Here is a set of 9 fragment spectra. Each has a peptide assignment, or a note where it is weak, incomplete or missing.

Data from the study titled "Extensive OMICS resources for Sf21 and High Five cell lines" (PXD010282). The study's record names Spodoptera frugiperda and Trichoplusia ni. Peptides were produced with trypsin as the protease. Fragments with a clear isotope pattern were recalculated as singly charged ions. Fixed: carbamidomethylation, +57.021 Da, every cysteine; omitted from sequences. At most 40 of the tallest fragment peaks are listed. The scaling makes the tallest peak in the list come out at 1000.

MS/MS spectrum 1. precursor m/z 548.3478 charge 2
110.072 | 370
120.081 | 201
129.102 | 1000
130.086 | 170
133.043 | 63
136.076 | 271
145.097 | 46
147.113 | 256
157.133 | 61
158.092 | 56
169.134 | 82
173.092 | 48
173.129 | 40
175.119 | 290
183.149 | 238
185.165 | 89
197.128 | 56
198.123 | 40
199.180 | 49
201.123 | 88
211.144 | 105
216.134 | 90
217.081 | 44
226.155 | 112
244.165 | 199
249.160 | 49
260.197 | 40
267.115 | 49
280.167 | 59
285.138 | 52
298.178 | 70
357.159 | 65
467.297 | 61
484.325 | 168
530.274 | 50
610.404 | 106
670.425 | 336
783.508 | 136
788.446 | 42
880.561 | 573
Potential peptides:
#1 SKPLSVPLVR [0.95]
Labelled peaks: y1+ at 175.119, y4+ at 484.325, y6+ at 670.425, y7+ at 783.508, y8+ at 880.561, b2+ at 216.134, y1-NH3+ at 158.092, y4-NH3+ at 467.297, b2-H2O+ at 198.123, b6-NH3++ at 298.178

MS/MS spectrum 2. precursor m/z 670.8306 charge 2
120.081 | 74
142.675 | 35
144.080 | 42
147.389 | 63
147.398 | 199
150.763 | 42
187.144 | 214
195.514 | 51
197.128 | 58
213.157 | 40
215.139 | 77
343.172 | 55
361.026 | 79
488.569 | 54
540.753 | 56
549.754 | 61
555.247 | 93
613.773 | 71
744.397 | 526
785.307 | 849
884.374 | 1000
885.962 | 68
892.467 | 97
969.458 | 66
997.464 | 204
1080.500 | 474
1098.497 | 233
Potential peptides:
#1 LVMIKCNMGM[Oxidation]K [0.25]
#2 LVMIKCNM[Oxidation]GMK [0.15]
Labelled peaks (best match): y7+ at 884.374, y8+ at 997.464, b2+ at 213.157

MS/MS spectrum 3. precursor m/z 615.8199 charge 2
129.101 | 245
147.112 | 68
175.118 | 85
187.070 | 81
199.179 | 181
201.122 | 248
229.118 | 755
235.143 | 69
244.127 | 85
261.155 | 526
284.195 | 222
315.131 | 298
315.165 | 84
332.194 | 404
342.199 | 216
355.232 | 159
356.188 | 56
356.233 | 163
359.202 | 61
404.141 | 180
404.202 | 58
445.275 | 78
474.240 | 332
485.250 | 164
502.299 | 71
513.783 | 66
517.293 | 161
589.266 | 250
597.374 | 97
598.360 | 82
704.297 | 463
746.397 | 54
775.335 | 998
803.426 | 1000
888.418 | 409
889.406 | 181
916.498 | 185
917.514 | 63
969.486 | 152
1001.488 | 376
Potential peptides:
#1 ADQLGTQLQEK [0.95]
Labelled peaks: y1+ at 147.112, y4+ at 517.293, y6+ at 746.397, y7+ at 803.426, y8+ at 916.498, b2+ at 187.070, b3+ at 315.131, y1-H2O+ at 129.101, y9-H2O++ at 513.783

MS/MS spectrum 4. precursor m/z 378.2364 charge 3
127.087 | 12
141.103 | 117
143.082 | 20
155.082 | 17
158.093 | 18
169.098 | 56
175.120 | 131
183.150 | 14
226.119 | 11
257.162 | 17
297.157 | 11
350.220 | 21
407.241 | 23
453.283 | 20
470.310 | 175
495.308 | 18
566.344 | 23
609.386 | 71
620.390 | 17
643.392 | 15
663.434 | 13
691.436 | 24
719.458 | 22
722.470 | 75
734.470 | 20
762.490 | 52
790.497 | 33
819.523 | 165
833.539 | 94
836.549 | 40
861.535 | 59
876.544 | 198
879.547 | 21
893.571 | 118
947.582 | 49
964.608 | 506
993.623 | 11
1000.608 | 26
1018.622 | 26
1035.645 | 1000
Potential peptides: not identified

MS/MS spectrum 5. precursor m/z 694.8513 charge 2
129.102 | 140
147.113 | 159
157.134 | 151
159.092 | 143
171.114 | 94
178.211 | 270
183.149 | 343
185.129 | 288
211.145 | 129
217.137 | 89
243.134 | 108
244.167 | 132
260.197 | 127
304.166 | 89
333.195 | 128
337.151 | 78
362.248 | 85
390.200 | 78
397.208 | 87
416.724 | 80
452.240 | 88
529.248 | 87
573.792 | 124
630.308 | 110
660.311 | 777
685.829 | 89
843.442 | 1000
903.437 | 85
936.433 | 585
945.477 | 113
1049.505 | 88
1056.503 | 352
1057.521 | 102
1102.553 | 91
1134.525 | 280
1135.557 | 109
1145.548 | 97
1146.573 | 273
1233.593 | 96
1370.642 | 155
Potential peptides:
#1 IEPIADTEEFPK [0.85]
Labelled peaks: y1+ at 147.113, y2+ at 244.167, y8+ at 936.433, y9+ at 1049.505, y10+ at 1146.573, y10++ at 573.792, b2+ at 243.134, b10+ at 1145.548, y1-H2O+ at 129.102, int(PIAD) at 397.208

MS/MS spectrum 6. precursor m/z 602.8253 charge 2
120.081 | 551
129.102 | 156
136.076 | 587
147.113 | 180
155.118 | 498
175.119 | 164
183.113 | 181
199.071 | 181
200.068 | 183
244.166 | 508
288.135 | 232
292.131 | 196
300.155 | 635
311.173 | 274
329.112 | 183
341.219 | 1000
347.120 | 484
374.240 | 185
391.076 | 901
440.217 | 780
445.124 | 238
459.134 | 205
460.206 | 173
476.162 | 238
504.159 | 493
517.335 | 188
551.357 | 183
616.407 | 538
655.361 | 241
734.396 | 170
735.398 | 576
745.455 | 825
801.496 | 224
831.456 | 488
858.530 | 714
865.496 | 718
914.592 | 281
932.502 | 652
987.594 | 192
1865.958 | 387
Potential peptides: no confident match

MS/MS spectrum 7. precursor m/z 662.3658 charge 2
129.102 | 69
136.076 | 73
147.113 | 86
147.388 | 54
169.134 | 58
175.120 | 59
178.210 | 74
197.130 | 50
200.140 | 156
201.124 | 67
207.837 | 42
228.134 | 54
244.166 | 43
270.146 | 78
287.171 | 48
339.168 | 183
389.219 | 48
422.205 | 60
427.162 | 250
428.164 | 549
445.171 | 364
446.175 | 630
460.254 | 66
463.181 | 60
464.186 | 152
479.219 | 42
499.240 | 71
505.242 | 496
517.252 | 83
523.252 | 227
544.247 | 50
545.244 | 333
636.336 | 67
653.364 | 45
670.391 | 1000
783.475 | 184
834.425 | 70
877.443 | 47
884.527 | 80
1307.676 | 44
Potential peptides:
#1 [Gln->pyro-Glu]-QLNTTLPLANQK [0.99]
Labelled peaks: y1+ at 147.113, y3+ at 389.219, y4+ at 460.254, y6+ at 670.391, y7+ at 783.475, y8+ at 884.527, b3+ at 339.168, y1-H2O+ at 129.102, b4-H2O+ at 422.205, b5-H2O+ at 523.252, b6-H2O+ at 636.336, a2+ at 197.130, parent-H2O++ at 653.364

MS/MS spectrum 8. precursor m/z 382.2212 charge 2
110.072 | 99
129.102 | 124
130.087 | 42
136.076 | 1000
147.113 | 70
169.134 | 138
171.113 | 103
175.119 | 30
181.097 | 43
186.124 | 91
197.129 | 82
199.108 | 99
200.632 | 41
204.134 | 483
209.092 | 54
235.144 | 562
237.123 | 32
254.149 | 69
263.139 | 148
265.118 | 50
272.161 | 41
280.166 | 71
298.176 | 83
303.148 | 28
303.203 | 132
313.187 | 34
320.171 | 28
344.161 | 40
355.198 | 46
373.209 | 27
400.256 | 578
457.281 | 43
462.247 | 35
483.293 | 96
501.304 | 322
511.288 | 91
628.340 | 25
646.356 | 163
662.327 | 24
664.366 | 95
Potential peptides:
#1 VYTPVGK [0.95]
Labelled peaks: y1+ at 147.113, y2+ at 204.134, y3+ at 303.203, y4+ at 400.256, y4++ at 200.632, y5+ at 501.304, y6+ at 664.366, b2+ at 263.139, y1-H2O+ at 129.102, y1-NH3+ at 130.087, y2-H2O+ at 186.124, y5-H2O+ at 483.293, y6-H2O+ at 646.356, a2+ at 235.144, int(PV-CO) at 169.134, int(TP-CO) at 171.113, int(TP-H2O) at 181.097, int(PV) at 197.129, int(TP) at 199.108, int(YT-CO) at 237.123, int(PVG) at 254.149, int(YT) at 265.118, int(TPV-H2O) at 280.166, int(TPV) at 298.176, int(TPVG) at 355.198, immonium Y at 136.076

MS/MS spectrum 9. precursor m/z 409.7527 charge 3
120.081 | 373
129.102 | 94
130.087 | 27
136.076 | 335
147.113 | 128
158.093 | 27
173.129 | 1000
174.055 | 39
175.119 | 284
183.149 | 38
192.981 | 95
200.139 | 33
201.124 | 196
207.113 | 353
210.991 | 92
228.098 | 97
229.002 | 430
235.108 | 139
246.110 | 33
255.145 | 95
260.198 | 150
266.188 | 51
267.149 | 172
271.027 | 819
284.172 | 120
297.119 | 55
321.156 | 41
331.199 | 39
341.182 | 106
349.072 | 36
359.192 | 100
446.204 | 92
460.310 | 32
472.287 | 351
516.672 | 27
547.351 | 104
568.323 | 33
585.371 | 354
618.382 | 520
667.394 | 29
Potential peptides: none found